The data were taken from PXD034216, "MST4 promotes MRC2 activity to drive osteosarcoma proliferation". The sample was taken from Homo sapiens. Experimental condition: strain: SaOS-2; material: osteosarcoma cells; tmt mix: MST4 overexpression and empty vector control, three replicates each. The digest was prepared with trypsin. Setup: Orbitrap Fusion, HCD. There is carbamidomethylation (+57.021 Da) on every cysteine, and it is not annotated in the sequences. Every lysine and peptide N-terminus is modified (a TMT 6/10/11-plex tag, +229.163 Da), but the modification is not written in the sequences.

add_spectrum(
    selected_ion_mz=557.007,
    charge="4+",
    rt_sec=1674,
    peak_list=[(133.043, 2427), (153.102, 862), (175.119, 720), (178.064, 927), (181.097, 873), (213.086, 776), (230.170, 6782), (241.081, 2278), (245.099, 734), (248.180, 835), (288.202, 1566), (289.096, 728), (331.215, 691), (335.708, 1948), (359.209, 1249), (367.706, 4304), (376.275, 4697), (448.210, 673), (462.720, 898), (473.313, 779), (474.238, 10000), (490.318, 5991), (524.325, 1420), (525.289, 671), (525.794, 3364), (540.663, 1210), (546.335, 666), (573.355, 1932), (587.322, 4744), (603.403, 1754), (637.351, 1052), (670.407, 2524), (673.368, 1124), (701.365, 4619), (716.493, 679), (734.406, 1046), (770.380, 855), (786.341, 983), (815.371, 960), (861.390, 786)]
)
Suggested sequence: EDLNCQEEEDPM(+15.99)NK
How sure: 0.99
Mods: oxidation on M12 | Elemental formula: C84[13C]8H147N21[15N]2O36S2 | Calculated monoisotopic mass: 2224.0030 Da | Explained intensity: 71% | Bond coverage: 9 of 13 | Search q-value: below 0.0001 | Precursor neutral mass: 2223.999 Da | Stretches of unproven order: Q6-D10
Fragment assignments:
imm. C(cam): 133.043
internal-DP: 213.086
tag ion: 230.170
internal-CQ: 289.096
a(1)+: 331.215
y(4)-CH4SO++: 335.708
b(1)+: 359.209
y(4)++: 367.706
y(1)+: 376.275
b(2)+: 474.238
y(2)+: 490.318
y(3)-CH4SO+: 573.355
b(3)+: 587.322
y(3)+: 637.351
y(4)-CH4SO+: 670.407
a(4)+: 673.368
b(4)+: 701.365
y(4)+: 734.406
b(5)+: 861.390